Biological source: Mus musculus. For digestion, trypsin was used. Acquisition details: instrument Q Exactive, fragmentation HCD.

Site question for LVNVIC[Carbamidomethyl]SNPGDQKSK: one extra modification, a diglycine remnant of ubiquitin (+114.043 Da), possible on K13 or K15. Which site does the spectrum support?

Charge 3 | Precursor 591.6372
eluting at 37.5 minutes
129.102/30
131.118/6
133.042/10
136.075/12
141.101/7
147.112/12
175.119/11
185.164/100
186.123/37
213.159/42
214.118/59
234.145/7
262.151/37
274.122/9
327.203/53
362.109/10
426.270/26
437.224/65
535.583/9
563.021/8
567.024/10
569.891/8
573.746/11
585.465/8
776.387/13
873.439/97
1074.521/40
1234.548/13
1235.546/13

It is on K13, making the peptide LVNVIC[Carbamidomethyl]SNPGDQK[GG]SK. Modification at K13 explains y1 at 147.112 and y2 at 234.145; modification at K15 does not.

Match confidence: confident, 99%
Peaks accounted for:
m/z 147.112: y1
m/z 234.145: y2
m/z 776.387: y6
m/z 873.439: y7
m/z 437.224: y7++
m/z 1074.521: y9
m/z 1234.548: y10
m/z 213.159: b2
m/z 327.203: b3
m/z 426.270: b4
m/z 129.102: y1-H2O
m/z 185.164: a2
m/z 186.123: int VN-CO
m/z 214.118: int VN
m/z 274.122: int IC[Carbamidomethyl]
m/z 362.109: int C[Carbamidomethyl]SN
m/z 133.042: imm C(cam)
m/z 1235.546: y10 isotope